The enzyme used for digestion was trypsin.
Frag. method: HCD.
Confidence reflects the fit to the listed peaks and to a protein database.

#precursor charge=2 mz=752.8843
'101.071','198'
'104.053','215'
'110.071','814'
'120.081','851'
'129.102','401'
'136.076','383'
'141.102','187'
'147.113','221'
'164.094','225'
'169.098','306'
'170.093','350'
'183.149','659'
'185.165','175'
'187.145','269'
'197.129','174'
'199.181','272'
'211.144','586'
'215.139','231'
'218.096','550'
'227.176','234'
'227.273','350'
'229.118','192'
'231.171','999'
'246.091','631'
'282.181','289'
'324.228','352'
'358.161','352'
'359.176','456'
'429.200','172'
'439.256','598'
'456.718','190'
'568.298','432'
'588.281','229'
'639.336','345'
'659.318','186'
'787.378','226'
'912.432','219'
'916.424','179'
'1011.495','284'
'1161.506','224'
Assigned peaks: 101.071 [imm(Q)]; 104.053 [imm(M)]; 218.096 [a2]; 231.171 [y2]; 246.091 [b2]; 359.176 [b3]; 588.281 [b6]; 659.318 [b7]; 787.378 [b8]; 1161.506 [b12]
Best match: NMITGAAQMDGAILV
ID confidence: 90%
Error: +7.6 ppm | Backbone bonds with an ion: 7 of 14 | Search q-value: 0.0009 | Cleavage: one end was not made by the enzyme